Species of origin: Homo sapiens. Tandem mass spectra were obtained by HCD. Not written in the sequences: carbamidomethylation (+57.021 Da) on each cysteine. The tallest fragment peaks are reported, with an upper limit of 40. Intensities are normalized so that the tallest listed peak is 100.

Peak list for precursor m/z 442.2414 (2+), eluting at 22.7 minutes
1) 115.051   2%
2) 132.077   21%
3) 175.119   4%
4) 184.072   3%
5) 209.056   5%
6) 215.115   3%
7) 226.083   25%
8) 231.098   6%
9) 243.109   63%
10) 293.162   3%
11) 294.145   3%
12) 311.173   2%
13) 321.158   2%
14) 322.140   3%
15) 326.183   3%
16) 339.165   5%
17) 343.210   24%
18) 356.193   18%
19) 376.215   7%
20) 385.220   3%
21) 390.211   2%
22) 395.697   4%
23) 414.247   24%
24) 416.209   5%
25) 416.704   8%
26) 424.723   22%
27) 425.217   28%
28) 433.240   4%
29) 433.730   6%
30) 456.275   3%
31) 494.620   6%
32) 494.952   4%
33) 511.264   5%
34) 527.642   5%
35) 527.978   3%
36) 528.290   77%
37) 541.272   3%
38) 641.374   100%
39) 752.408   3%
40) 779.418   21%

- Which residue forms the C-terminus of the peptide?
  Arginine, R.

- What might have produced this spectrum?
    NQLNAPAR | 99%

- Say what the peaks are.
  175.12 is y1, 215.12 is a2, 226.08 is b2-17, 243.11 is b2, 326.18 is y3-17, 339.17 is b3-17, 343.21 is y3, 356.19 is b3, 385.22 is y7(2+), 414.25 is y4, 433.24 is p-18(2+), 433.73 is p-17(2+), 511.26 is y5-17, 528.29 is y5, 541.27 is b5, 641.37 is y6, 752.41 is y7-17

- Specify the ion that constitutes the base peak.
  The m/z 641.374 peak is y6, meaning the last 6 residues (LNAPAR), charge 1+.

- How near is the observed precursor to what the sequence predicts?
  Calculation gives m/z 442.2409, hence an error of +1.2 ppm.

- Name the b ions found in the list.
  b2, b3 and b5.

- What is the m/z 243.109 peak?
  The identity of the m/z 243.109 peak is b2: the first 2 residues (NQ), charge 1+.